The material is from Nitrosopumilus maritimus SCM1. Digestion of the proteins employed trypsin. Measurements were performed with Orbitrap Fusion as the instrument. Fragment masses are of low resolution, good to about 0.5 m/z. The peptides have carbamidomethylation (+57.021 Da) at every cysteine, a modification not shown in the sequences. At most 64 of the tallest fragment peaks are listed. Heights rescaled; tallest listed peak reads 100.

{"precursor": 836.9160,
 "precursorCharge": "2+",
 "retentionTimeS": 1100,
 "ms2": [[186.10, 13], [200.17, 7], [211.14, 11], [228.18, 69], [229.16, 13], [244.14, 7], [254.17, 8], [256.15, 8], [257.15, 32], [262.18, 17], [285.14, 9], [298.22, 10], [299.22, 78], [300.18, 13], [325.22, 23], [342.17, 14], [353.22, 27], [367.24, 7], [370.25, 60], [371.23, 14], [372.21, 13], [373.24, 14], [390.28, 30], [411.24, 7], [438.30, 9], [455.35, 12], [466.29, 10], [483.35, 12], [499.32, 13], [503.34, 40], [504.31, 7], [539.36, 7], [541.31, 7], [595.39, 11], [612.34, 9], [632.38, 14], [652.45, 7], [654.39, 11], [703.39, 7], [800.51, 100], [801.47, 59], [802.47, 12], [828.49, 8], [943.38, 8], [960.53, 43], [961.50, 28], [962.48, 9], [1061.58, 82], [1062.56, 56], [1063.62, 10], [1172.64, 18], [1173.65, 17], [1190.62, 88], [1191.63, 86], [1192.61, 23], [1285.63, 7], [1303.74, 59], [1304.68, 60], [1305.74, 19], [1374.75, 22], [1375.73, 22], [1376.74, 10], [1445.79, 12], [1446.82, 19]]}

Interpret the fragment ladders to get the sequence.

The neutral mass is 1671.817 Da for the 2+ precursor at m/z 836.9160.

y series | from C-terminus | start H2O + H+ (19.018):
y2 262.18: +243.16 = a gap that could be D + K/Q, or E + N, or G + W, or R + S
y3 390.28: +128.10 = K/Q
y4 503.34: +113.06 = L/I
y5 632.38: +129.04 = E
y6 703.39: +71.01 = A
y7 800.51: +97.12 = P
y8 960.53: +160.02 = C(+57.02)
y9 1061.58: +101.05 = T
y10 1190.62: +129.04 = E
y11 1303.74: +113.12 = L/I
y12 1374.75: +71.01 = A
y13 1445.79: +71.04 = A
Taking the last y ion from MH+ leaves 227.03 = a gap that could be A + R, or K/Q + V, or L/I + N

b fragments, read from the N-terminus, starting with one proton (1.007):
b2 228.18: +227.17 = a gap that could be A + R, or K/Q + V, or L/I + N
b3 299.22: +71.04 = A
b4 370.25: +71.03 = A
b5 483.35: +113.10 = L/I
b6 612.34: +128.99 = E

That gives {227.17}AALETCPAEL(K/Q){243.16}; these steps do not settle the rest. L is written for L/I.

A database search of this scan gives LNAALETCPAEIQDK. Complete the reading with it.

LN accounts for the 227.17 gap (calc. 227.127).
DK accounts for the 243.16 gap (calc. 243.122).
Total: 1671.814 Da calculated, 1671.817 Da from the precursor.

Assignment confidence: high
Fragment matches: y2 (262.18), y3 (390.28), y4 (503.34), y5 (632.38), y6 (703.39), y7 (800.51), y8 (960.53), y9 (1061.58), y10 (1190.62), y11 (1303.74), y11 2+ (652.45), y12 (1374.75), y13 (1445.79), b2 (228.18), b3 (299.22), b4 (370.25), b5 (483.35), b6 (612.34), y2-H2O (244.14), y3-NH3 (373.24), y8-NH3 (943.38), y10-H2O (1172.64), y11-H2O (1285.63), b2-NH3 (211.14), b4-NH3 (353.22), b5-NH3 (466.29), b6-NH3 (595.39), a2 (200.17), a5 (455.35), b4 isotope (371.23), y4 isotope (504.31), y7 isotope (801.47), y8 isotope (961.50), y9 isotope (1062.56), y10-H2O isotope (1173.65), y11 isotope (1304.68), y12 isotope (1375.73)